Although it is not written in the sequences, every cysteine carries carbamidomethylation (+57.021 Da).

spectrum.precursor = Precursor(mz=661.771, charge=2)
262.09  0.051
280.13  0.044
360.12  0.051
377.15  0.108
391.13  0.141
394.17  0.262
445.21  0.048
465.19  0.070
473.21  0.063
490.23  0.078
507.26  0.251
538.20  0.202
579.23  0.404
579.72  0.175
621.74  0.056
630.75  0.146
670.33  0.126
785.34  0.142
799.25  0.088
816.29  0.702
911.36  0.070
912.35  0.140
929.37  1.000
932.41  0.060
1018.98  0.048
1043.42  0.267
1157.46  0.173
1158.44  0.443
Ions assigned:
280.13  y2
394.17  y3
507.26  y4
670.33  y5
785.34  y6
932.41  y7
262.09  b2
391.13  b3
538.20  b4
816.29  b6
929.37  b7
1043.42  b8
1157.46  b9
377.15  y3-NH3
490.23  y4-NH3
799.25  b6-NH3
911.36  b7-H2O
912.35  b7-NH3
Call: M(ox)NEFDYINNF
Confidence: 0.99
Other possibilities: nothing close
Mods: oxidation on M1
Backbone bonds with an ion: 8 of 9
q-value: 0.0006
Precursor neutral mass: 1321.527 Da
Residues whose order the peaks leave open: M1-N2

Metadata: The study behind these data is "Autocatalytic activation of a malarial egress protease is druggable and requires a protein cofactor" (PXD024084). Species: Plasmodium falciparum 3D7. Sample details: material: schizonts (in human erythrocytes); extract: anti-HA immunoprecipitate, SDS-PAGE gel band; fraction: gel band J. Proteins were proteolysed with trypsin. Acquisition: CID on Orbitrap Fusion Lumos.